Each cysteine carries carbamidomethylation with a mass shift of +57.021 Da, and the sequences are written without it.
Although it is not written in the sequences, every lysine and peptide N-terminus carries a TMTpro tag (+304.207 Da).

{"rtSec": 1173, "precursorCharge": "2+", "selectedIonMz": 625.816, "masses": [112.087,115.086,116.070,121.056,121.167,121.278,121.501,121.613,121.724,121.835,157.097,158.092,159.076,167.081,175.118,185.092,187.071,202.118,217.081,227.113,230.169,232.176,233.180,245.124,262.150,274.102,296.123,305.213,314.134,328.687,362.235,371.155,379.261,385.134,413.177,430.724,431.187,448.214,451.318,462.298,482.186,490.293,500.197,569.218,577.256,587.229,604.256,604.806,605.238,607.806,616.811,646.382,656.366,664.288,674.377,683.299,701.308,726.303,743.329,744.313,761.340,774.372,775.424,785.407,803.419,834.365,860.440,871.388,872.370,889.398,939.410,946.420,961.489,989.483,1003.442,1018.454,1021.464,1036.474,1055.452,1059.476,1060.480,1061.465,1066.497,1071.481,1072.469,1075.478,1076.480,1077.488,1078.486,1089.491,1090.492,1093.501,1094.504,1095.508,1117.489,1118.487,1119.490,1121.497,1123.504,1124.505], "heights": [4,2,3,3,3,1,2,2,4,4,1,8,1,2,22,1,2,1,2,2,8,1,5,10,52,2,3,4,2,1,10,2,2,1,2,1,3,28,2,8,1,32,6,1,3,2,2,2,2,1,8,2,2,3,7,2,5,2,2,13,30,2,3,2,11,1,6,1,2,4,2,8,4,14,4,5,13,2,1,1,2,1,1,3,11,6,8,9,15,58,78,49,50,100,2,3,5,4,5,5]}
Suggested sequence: GQPSEGESR (confidence 99%)
Elemental formula: C44[13C]7H84N14[15N]2O20
Explained intensity: 37%
Bonds covered: 8 of 8
Order not fixed by the main ion series: none
Identified fragments: y1 175.118; y2 262.150; y4 448.214; y5 577.256; y6 664.288; y7 761.340; y8 889.398; b1 362.235; b2 490.293; b4 674.377; b5 803.419; b6 860.440; b7 989.483; y1-NH3 158.092; y2-NH3 245.124; y4-NH3 431.187; y7-H2O 743.329; y7-NH3 744.313; y8-H2O 871.388; y8-NH3 872.370; b4-H2O 656.366; b5-H2O 785.407; a2 462.298; a4 646.382; a5 775.424; a7 961.489; prec-H2O^2+ 616.811; internal SEG 274.102; internal PSE-H2O 296.123; internal PSE 314.134; internal PSEG 371.155; internal PSEGE 500.197; internal PSEGES 587.229; imm. R-NH3 112.087; cleaved tag 305.213

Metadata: The sample was obtained from Homo sapiens. The peptides result from digestion with trypsin. Spectra were acquired by HCD fragmentation; the instrument was Orbitrap Exploris 480.